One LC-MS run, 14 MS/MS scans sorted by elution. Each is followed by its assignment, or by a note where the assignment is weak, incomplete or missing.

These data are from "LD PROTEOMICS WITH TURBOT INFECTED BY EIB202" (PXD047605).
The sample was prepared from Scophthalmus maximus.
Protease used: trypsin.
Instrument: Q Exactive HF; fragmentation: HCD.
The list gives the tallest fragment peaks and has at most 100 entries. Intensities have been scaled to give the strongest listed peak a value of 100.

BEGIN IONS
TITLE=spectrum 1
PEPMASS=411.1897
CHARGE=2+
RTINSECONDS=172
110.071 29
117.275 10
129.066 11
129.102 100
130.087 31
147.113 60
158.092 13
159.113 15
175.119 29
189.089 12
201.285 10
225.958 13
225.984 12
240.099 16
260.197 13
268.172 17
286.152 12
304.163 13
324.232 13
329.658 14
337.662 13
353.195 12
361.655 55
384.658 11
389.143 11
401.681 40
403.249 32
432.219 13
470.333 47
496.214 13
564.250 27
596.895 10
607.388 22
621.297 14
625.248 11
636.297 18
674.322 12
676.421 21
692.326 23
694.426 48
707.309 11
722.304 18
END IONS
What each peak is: no ion series assigned
Top candidate: not identified

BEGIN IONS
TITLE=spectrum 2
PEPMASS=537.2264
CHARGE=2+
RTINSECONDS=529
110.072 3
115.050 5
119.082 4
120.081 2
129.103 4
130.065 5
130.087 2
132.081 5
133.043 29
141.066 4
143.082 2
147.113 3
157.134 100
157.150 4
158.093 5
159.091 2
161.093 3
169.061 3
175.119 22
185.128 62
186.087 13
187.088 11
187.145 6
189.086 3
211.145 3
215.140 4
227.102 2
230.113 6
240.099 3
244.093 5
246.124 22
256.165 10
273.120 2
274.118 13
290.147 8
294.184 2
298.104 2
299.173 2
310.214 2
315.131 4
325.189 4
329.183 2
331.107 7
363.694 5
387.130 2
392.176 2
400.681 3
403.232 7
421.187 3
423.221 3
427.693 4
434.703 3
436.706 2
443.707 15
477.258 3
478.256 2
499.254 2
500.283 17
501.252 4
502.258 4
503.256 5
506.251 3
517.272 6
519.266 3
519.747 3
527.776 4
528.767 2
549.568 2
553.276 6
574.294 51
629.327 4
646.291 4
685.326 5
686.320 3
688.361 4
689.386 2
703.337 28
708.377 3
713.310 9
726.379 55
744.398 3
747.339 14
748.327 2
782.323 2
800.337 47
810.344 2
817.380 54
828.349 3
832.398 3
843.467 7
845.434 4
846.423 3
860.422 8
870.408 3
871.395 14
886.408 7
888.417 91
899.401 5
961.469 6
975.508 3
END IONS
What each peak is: 175.119 -> y1+, 553.276 -> y4+, 713.310 -> y5+, 800.337 -> y6+, 274.118 -> b2+, 158.093 -> y1-NH3+, 782.323 -> y6-H2O+, 246.124 -> a2+, 133.043 -> imm C(cam), 159.091 -> imm W
Top candidate: SWSC(cam)SYQR
Assignment confidence: 0.65
Looks chimeric with: TSC(cam)PEPLDR [z=2] - 189.086 -> b2+, 290.147 -> y2+, 403.232 -> y3+, 500.283 -> y4+, 629.327 -> y5+, 726.379 -> y6+, 886.408 -> y7+

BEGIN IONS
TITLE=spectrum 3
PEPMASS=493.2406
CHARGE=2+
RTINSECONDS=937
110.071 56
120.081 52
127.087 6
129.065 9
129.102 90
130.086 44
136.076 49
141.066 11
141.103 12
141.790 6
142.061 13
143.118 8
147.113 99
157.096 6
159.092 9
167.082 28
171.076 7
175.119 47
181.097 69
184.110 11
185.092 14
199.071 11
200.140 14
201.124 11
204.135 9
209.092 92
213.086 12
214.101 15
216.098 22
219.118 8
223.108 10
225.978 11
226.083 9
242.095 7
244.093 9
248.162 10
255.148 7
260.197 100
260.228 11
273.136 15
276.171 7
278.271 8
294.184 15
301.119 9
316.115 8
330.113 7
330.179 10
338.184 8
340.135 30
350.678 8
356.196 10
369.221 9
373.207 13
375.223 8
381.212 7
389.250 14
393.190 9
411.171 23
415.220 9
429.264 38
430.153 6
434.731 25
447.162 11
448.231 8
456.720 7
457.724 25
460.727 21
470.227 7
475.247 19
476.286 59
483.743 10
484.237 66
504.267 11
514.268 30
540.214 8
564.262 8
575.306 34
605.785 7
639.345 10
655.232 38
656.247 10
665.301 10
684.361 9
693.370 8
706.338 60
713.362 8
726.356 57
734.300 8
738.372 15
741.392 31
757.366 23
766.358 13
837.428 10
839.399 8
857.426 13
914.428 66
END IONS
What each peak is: 175.119 -> y1+, 276.171 -> y2+, 389.250 -> y3+, 476.286 -> y4+, 639.345 -> y5+, 857.426 -> y7+, 839.399 -> y7-H2O+, 242.095 -> b2-H2O+, 330.113 -> b3-NH3+, 484.237 -> precursor-H2O++, 136.076 -> imm Y
Top candidate: QMSYSLTR
Assignment confidence: 0.90
Mods: none; Molecular formula: C41H68N12O14S; Residues the ladder does not order: M2-S3

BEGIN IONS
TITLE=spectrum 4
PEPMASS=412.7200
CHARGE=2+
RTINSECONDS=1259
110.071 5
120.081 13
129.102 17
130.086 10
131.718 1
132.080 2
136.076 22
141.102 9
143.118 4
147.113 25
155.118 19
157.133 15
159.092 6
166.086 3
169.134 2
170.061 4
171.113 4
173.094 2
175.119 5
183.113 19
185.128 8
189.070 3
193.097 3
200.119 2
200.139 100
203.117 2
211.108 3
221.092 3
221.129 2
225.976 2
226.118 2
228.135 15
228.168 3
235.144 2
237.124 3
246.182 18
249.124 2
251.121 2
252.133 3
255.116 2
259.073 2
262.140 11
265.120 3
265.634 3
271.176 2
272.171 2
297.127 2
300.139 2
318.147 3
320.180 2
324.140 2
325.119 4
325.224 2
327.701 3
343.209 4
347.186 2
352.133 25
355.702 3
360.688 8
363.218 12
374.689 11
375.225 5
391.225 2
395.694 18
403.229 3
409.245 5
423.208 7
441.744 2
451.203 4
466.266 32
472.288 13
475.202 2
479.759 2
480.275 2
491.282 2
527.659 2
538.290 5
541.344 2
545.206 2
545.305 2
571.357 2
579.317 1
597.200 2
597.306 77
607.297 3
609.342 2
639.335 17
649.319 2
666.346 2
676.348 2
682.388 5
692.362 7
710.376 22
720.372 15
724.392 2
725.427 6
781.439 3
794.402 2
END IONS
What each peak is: 147.113 -> y1+, 246.182 -> y2+, 409.245 -> y3+, 466.266 -> y4+, 597.306 -> y5+, 355.702 -> y6++, 228.135 -> b2+, 129.102 -> y1-H2O+, 130.086 -> y1-NH3+, 347.186 -> y6-NH3++, 211.108 -> b2-NH3+, 200.139 -> a2+, 189.070 -> int. MG, 193.097 -> int. GY-CO, 221.092 -> int. GY, 352.133 -> int. MGY, 451.203 -> int. MGYV, 136.076 -> imm Y
Top candidate: NIMGYVK
Assignment confidence: 0.95
Mods: none; Molecular formula: C37H61N9O10S; Taxon: Scophthalmus maximus; Residues the ladder does not order: none

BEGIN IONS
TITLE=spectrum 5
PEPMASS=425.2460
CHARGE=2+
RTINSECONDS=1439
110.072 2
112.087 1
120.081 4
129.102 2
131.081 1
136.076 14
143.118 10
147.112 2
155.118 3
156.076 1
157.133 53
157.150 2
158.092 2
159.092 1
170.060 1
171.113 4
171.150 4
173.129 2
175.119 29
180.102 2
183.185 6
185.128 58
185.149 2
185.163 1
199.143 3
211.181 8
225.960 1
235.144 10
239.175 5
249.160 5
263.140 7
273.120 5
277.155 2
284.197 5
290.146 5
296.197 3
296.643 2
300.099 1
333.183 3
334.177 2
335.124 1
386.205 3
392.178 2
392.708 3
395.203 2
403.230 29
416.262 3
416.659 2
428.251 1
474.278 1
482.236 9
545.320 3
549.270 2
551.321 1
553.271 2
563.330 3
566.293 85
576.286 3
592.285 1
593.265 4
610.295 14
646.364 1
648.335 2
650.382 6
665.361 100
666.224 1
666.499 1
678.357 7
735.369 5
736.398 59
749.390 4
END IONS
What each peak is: 175.119 -> y1+, 290.146 -> y2+, 403.230 -> y3+, 566.293 -> y4+, 665.361 -> y5+, 333.183 -> y5++, 736.398 -> y6+, 185.128 -> b2+, 284.197 -> b3+, 158.092 -> y1-NH3+, 273.120 -> y2-NH3+, 386.205 -> y3-NH3+, 549.270 -> y4-NH3+, 648.335 -> y5-NH3+, 157.133 -> a2+, 143.118 -> int. AV-CO, 171.113 -> int. AV, 235.144 -> int. VY-CO, 249.160 -> int. YI-CO, 263.140 -> int. VY, 277.155 -> int. YI, 334.177 -> int. AVY, 392.178 -> int. YID, 112.087 -> imm R-NH3, 136.076 -> imm Y
Top candidate: LAVYIDR
Assignment confidence: 0.95
Mods: none; Molecular formula: C39H64N10O11; Residues the ladder does not order: none

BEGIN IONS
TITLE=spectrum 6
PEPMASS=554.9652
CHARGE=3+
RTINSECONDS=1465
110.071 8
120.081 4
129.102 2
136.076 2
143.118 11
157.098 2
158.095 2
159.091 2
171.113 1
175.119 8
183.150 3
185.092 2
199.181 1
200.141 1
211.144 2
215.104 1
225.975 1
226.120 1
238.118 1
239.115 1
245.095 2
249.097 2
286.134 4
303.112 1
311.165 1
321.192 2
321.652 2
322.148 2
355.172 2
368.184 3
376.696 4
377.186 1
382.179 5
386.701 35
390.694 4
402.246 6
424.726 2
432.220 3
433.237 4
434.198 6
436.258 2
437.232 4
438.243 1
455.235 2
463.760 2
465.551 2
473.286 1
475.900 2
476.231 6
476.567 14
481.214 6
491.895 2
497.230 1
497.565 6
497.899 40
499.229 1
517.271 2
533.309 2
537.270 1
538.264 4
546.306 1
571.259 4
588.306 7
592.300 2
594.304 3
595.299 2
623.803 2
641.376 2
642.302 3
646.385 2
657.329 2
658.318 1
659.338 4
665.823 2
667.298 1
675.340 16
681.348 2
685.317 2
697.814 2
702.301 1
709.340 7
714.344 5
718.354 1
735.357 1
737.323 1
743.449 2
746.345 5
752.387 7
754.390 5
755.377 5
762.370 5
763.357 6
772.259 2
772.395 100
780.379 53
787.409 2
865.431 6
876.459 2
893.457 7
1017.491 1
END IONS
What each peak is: 175.119 -> y1+, 432.220 -> y3+, 659.338 -> y5+, 787.409 -> y6+, 1017.491 -> y8+, 517.271 -> y13+++, 211.144 -> b2+, 436.258 -> b4+, 533.309 -> b5+, 646.385 -> b6+, 158.095 -> y1-NH3+, 718.354 -> y12-NH3++, 183.150 -> a2+
Top candidate: IPPQPITEQNIQER
Assignment confidence: 0.70

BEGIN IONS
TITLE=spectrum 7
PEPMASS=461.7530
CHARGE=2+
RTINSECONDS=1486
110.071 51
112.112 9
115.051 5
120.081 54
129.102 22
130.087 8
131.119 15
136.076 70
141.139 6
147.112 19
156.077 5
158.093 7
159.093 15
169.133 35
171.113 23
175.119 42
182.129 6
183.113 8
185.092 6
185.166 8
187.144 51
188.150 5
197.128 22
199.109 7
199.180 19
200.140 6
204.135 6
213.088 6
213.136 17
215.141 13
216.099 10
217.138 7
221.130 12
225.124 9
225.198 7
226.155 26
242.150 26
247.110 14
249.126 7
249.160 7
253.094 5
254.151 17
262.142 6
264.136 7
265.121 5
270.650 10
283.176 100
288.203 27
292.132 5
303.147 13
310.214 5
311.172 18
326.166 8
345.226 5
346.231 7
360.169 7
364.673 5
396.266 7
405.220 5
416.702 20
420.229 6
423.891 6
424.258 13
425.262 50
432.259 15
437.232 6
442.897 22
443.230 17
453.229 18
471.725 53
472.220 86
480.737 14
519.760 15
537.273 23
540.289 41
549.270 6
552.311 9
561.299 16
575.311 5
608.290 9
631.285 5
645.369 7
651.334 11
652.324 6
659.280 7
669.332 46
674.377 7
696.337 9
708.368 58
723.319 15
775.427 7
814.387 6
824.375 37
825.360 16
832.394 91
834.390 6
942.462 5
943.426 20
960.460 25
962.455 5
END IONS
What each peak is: 175.119 -> y1+, 345.226 -> y3+, 432.259 -> y4+, 561.299 -> y5+, 708.368 -> y6+, 215.141 -> b2+, 158.093 -> y1-NH3+, 197.128 -> b2-H2O+, 187.144 -> a2+, 120.081 -> imm F
Top candidate: TLFESAVR
Assignment confidence: 0.85
Mods: none; Molecular formula: C41H67N11O13; Residues the ladder does not order: T1-L2, A6-V7

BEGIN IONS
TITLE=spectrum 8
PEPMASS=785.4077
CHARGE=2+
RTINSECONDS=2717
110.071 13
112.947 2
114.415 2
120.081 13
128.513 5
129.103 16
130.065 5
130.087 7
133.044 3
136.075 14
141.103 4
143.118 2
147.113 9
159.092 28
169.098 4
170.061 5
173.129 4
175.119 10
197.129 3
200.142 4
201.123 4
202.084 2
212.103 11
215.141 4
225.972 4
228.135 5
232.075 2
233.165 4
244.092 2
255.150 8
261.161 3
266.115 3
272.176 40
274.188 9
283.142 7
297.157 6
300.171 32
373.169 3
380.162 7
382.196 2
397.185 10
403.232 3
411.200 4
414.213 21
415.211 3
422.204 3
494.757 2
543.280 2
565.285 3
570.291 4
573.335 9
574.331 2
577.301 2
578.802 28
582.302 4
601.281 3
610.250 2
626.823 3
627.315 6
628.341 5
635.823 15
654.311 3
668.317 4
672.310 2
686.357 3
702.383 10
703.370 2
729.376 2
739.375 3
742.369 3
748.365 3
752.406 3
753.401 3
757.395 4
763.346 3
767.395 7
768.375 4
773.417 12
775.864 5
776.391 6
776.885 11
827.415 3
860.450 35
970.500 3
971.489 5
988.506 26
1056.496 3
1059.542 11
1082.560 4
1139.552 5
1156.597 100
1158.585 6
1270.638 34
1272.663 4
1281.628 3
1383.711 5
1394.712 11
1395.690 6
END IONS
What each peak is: no ion series assigned
Top candidate: no reliable match

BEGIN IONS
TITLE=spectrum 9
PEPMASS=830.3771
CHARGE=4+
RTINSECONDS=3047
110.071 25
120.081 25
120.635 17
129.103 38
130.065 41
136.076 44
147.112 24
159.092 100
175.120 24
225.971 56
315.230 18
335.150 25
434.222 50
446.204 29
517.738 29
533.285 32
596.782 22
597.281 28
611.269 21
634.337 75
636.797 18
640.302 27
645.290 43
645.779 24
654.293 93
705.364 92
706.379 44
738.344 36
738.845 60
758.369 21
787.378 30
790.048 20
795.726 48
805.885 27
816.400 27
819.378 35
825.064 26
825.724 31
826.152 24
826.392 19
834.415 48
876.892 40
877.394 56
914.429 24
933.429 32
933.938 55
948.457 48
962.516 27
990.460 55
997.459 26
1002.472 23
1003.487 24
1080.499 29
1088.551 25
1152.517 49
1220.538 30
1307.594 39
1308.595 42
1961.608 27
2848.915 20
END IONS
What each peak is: no ion series assigned
Top candidate: no confident match

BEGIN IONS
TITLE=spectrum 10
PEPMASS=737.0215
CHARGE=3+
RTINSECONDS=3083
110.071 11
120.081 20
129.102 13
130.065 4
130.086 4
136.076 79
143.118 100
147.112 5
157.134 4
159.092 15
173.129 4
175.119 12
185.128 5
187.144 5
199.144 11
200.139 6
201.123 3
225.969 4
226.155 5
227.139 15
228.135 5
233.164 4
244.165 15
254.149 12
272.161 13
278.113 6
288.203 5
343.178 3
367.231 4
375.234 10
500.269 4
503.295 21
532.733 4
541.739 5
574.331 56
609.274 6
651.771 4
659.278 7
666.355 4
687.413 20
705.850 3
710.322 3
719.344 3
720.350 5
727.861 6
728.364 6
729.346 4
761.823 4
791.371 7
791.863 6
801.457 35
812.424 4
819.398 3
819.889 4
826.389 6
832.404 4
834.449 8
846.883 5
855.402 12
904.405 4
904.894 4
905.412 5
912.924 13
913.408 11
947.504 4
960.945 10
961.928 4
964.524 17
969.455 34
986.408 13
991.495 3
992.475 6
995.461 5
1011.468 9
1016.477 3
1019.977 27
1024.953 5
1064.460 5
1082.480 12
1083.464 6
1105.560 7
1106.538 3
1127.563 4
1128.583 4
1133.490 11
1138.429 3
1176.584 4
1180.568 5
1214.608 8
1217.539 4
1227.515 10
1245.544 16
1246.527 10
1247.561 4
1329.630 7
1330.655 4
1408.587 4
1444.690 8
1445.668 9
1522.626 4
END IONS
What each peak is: no ion series assigned
Top candidate: no peptide assigned

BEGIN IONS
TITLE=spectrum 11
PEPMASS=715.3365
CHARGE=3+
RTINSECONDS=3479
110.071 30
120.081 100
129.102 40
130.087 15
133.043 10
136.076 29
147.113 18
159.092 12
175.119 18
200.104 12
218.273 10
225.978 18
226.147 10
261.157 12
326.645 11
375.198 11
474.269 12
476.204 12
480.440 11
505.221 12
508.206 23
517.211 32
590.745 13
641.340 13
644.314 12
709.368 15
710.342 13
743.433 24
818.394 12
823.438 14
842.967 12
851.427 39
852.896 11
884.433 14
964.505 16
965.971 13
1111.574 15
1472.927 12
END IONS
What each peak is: 147.113 -> y1+, 851.427 -> y7+, 964.505 -> y8+, 1111.574 -> y9+, 505.221 -> b4+, 326.645 -> b5++, 517.211 -> b8++, 590.745 -> b9++, 129.102 -> y1-H2O+, 130.087 -> y1-NH3+, 508.206 -> b8-H2O++, 110.071 -> imm H, 120.081 -> imm F
Top candidate: HTEHFFSM(ox)FLNINDTFK
Assignment confidence: 0.90
Mods: oxidation on M8; Molecular formula: C99H138N24O28S; Residues the ladder does not order: H1-H4, F6-M8, N11-F16

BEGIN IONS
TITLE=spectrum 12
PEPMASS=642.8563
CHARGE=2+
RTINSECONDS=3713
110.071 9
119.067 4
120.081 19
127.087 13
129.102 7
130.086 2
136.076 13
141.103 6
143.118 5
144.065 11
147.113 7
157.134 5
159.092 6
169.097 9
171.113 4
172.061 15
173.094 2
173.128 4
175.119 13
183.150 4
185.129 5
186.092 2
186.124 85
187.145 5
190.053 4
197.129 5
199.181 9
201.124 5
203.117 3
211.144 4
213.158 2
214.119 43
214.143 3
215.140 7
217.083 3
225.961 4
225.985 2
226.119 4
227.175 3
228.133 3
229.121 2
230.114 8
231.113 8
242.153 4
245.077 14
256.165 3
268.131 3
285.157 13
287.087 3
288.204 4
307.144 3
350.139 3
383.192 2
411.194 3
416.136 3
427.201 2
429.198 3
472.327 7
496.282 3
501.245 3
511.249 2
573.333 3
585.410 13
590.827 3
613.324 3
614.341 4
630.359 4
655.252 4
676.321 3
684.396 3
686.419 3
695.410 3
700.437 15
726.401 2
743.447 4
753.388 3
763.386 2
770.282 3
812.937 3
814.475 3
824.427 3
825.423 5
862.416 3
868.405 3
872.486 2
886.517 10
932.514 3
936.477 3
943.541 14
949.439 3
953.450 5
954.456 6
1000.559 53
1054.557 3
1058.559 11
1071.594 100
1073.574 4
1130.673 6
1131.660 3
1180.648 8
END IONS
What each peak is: no ion series assigned
Top candidate: no reliable match

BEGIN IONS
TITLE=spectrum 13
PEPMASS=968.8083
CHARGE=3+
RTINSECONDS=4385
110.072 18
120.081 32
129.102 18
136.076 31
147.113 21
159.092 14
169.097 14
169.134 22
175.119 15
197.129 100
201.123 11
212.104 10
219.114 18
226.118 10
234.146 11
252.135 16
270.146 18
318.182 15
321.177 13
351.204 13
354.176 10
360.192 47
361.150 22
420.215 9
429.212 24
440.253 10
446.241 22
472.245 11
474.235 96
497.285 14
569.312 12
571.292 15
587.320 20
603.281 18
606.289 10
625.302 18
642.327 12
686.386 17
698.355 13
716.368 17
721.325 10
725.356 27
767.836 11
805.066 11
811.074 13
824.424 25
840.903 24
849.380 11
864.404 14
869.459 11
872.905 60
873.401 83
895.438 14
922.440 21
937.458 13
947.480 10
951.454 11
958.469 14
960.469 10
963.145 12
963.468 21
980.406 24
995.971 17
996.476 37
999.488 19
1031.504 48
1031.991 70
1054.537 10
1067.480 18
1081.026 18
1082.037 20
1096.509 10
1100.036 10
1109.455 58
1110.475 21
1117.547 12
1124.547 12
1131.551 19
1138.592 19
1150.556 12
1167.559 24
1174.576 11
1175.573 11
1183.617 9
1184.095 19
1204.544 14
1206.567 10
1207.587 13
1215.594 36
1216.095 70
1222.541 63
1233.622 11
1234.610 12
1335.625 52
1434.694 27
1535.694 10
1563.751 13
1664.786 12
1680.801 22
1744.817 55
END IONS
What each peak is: no ion series assigned
Top candidate: no reliable match

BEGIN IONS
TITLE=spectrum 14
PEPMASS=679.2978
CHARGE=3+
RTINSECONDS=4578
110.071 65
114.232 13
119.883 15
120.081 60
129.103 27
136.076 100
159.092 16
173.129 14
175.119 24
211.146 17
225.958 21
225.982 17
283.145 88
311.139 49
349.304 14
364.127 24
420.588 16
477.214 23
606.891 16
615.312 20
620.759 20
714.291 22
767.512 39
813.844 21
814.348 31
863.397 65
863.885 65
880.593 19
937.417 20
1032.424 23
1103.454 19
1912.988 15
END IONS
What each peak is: no ion series assigned
Top candidate: not identified